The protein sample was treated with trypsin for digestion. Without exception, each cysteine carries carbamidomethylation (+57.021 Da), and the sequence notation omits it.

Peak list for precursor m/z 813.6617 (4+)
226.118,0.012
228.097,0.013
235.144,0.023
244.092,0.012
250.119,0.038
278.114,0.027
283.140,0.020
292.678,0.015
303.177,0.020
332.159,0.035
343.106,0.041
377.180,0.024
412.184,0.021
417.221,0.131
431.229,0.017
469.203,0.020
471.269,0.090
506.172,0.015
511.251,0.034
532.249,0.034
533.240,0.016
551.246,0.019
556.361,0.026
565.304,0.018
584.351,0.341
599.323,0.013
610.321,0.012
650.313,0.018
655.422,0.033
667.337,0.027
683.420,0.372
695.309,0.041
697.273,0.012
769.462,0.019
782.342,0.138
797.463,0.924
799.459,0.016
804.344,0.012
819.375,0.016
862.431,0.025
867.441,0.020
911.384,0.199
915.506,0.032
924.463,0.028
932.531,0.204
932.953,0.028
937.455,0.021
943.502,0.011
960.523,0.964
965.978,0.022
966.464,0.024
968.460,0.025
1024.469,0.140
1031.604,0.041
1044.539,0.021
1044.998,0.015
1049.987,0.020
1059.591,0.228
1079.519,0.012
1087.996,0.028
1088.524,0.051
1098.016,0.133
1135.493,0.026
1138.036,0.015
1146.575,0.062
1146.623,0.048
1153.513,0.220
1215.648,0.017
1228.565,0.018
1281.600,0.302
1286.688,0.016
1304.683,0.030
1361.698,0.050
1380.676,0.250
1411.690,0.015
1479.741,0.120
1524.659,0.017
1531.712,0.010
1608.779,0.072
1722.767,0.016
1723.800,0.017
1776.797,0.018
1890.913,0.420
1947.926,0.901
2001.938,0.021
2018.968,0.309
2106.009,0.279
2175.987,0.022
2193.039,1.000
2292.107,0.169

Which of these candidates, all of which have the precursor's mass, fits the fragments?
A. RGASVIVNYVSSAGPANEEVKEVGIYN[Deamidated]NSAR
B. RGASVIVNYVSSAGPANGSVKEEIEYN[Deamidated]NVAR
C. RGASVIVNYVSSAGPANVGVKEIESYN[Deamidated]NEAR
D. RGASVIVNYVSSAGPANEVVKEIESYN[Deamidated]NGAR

Answer: D

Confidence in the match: 85%
Close rivals: RGASVIVNYVSSAGPANEVVKEIESYNN[Deamidated]GAR	10%
Interpreted peaks (top candidate): 2193.039 [y21+] | 960.523 [b9+] | 797.463 [b8+] | 1947.926 [y18+] | 1890.913 [y17+] | 683.420 [b7+] | 584.351 [b6+] | 2018.968 [y19+] | 1281.600 [y11+] | 2106.009 [y20+] | 1380.676 [y12+] | 1059.591 [b10+] | 1153.513 [y10+] | 932.531 [a9+] | 911.384 [y8+] | 2292.107 [y22+] | 1024.469 [y9+] | 782.342 [y7+] | 417.221 [y4+] | 1479.741 [y13+] | 471.269 [b5+] | 1608.779 [y14+] | 1088.524 [y21-NH3++] | 1361.698 [b14+] | 1146.623 [b11+] | 695.309 [y6+] | 1031.604 [a10+] | 250.119 [int. NY-CO] | 511.251 [int. PANEV] | 532.249 [y5+] | 655.422 [a7+] | 1304.683 [b13+] | 278.114 [int. NY] | 1135.493 [y10-H2O+] | 377.180 [int. VNY] | 2175.987 [y21-NH3+] | 937.455 [y17-NH3++] | 412.184 [int. PANE] | 2001.938 [y19-NH3+] | 303.177 [y3+] | 283.140 [int. PAN] | 769.462 [a8+] | 565.304 [b11-NH3++] | 1215.648 [b12-H2O+] | 1286.688 [b13-H2O+] | 1044.998 [y20-NH3++] | 1138.036 [y22-NH3++] | 292.678 [b6++] | 610.321 [int. PANEVV] | 226.118 [int. AGP] | 244.092 [int. NE] | 943.502 [b9-NH3+]